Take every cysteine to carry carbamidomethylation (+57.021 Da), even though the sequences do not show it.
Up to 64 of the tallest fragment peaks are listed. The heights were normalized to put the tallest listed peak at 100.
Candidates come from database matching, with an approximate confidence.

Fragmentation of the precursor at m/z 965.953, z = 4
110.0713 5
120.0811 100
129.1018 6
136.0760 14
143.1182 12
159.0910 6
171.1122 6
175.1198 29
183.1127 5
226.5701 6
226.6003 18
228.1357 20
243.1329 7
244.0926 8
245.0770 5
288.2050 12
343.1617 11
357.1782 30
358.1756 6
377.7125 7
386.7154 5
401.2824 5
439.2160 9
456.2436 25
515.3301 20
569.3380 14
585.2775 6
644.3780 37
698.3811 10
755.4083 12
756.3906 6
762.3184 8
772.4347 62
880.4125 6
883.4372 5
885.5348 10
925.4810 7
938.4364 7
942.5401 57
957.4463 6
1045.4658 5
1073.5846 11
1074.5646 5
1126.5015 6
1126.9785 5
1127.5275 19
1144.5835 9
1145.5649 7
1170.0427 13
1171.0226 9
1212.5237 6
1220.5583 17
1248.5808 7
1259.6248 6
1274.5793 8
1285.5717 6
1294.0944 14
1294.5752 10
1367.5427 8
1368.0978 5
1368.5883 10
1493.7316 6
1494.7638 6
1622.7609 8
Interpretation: LNEVLEGQDEFFTSYDDVHESFDAMGLQENLLR
Conf.: 99%
Also possible: -
Chemical formula: C169H250N42O60S | Calculated mass: 3859.7523 Da | Bonds covered: 24 of 32 | Measured neutral mass: 3859.783 Da | Stretches of unproven order: L1-N2, D9-E10, Y15-V18, S21-F22, D23-A24, G26-L27
Annotated peaks: 110.07 imm H, 120.08 imm F, 136.08 imm Y, 143.12 internal-GL-CO, 171.11 internal-GL, 175.12 y1, 228.14 b2, 243.13 internal-LE, 244.09 internal-NE, 245.08 internal-DE, 288.21 y2, 343.16 internal-NEV, 357.18 b3, 377.71 y6-H2O++, 386.72 y6++, 401.28 y3, 439.22 b4-NH3, 456.24 b4, 515.33 y4, 569.34 b5, 644.38 y5, 698.38 b6, 755.41 b7, 772.43 y6, 880.41 y15++, 883.44 b8, 942.54 y8, 1073.58 y9, 1126.50 y19++, 1127.53 b10, 1170.04 y20++, 1220.56 y21++, 1259.62 y11, 1274.58 b11, 1285.57 y22-NH3++, 1294.09 y22++, 1493.73 y13, 1622.76 y14

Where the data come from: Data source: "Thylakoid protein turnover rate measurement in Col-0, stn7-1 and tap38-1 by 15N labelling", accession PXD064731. Sample origin: Arabidopsis thaliana. Conditions of this sample: strain: Col-0; genotype: wild type; treatment: 15N metabolic labelling. The peptides come from proteins digested with trypsin. Acquisition details: instrument Orbitrap Exploris 240, fragmentation HCD.